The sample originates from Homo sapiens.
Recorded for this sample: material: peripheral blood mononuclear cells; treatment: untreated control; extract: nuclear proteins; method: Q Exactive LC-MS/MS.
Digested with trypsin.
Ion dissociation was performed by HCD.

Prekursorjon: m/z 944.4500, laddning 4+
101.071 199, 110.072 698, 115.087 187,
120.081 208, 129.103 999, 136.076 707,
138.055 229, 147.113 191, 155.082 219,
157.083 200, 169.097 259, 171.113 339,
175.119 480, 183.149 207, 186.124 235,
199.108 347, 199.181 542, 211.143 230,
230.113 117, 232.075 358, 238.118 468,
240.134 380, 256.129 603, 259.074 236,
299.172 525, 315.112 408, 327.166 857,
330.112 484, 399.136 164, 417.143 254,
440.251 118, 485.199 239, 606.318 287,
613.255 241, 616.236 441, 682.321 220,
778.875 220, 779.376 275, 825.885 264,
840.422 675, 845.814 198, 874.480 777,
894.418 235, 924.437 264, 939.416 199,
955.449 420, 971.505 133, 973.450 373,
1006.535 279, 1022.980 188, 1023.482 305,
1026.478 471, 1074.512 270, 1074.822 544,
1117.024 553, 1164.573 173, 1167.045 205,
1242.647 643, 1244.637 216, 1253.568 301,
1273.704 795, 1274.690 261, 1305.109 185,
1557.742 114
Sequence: LIPTGAPGSNEQYNVGMVGTHGLETSHADSFSGSISR selected as M+1 0.55; or LIPTGAPGSN(deam)EQYNVGMVGTHGLETSHADSFSGSISR 0.20; or LIPTGAPGSNEQ(deam)YNVGMVGTHGLETSHADSFSGSISR 0.10; or LIPTGAPGSNEQYN(deam)VGMVGTHGLETSHADSFSGSISR 0.05
From protein: TRAF2 and NCK-interacting protein kinase (TNIK, Q9UKE5); Location: 863-899; Organism: Homo sapiens; Measured neutral mass: 3773.771 Da (M+1 peak)
Fragment matches, taking the likeliest candidate:
m/z 101.071: imm Q
m/z 110.072: imm H
m/z 120.081: imm F
m/z 136.076: imm Y
m/z 175.119: y1
m/z 199.181: a2
m/z 230.113: internal TGA
m/z 238.118: internal PTG-H2O
m/z 256.129: internal PTG
m/z 327.166: internal PTGA
m/z 485.199: internal PGSNE
m/z 606.318: y6
m/z 613.255: internal PGSNEQ
m/z 682.321: y20 3+
m/z 825.885: y16 2+
m/z 840.422: y8
m/z 894.418: y17 2+
m/z 955.449: y9
m/z 973.450: y19 2+
m/z 1022.980: y20 2+
m/z 1023.482: y20 2+ M+1
m/z 1026.478: y10
m/z 1117.024: y22 2+
m/z 1305.109: y25 2+